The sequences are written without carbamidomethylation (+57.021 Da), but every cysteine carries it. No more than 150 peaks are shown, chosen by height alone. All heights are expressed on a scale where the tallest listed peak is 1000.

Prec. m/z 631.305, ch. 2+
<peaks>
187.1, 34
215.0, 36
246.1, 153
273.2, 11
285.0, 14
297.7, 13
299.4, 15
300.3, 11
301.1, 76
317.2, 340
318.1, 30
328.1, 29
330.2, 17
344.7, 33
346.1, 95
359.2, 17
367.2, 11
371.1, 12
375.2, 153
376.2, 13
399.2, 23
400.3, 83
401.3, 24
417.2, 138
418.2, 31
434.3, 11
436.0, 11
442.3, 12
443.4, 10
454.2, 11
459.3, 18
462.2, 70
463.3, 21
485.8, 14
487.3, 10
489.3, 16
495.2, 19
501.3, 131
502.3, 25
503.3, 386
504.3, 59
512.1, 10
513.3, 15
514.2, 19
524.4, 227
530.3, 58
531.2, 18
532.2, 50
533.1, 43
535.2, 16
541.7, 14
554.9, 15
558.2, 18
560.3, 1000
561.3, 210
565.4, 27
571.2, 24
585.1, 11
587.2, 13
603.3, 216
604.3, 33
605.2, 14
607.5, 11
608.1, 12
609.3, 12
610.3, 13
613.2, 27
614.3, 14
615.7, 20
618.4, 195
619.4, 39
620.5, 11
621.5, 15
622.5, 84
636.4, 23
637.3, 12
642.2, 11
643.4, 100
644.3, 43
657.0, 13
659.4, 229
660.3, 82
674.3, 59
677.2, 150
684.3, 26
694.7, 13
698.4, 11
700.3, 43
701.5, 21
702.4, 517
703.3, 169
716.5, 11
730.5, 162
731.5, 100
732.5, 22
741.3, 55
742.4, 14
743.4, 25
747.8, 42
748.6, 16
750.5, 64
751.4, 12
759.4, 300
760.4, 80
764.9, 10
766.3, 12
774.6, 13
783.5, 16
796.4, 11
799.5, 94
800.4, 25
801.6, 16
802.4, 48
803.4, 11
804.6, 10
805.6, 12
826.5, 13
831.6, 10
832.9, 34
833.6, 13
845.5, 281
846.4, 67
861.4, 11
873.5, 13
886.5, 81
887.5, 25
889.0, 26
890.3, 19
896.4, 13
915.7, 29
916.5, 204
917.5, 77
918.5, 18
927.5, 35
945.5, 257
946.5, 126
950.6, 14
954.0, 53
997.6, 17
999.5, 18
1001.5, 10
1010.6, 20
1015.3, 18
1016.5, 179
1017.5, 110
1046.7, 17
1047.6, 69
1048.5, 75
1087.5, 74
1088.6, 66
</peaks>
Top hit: DVMADAVGWAAR
Match probability: 0.99
Mods: none; Bond coverage: 10 of 11; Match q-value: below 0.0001; Protein: Beta sliding clamp (L860_06145, A0A9X5R0Y5); Position in protein: 8-19; Organism: Cutibacterium granulosum; Measured neutral mass: 1260.595 Da; Order not fixed by the main ion series: D1-V2
Peak identities: a2 = 187.1, y2 = 246.1, y3 = 317.2, b3-H2O = 328.1, b3 = 346.1, b4-H2O = 399.2, b4 = 417.2, b4 M+1 = 418.2, y4 = 503.3, y10++ = 524.4, b5 = 532.2, y5 = 560.3, y5 M+1 = 561.3, b6 = 603.3, b6 M+1 = 604.3, parent-H2O++ = 622.5, y6 = 659.4, y6 M+1 = 660.3, b7-H2O = 684.3, b7 = 702.4, b7 M+1 = 703.3, y7 = 730.5, y7 M+1 = 731.5, b8-H2O = 741.3, b8-H2O M+1 = 742.4, b8 = 759.4, b8 M+1 = 760.4, y8 = 845.5, y8 M+1 = 846.4, y9 = 916.5, b9-H2O = 927.5, b9 = 945.5, b9 M+1 = 946.5, b10 = 1016.5, b10 M+1 = 1017.5, y10 = 1047.6, b11 = 1087.5

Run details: The sample originates from Cutibacterium granulosum DSM 20700. Peptides were generated by digestion with trypsin. Spectra from Orbitrap Fusion Lumos, fragmentation method CID. Expect fragment mass errors of up to 0.5 m/z.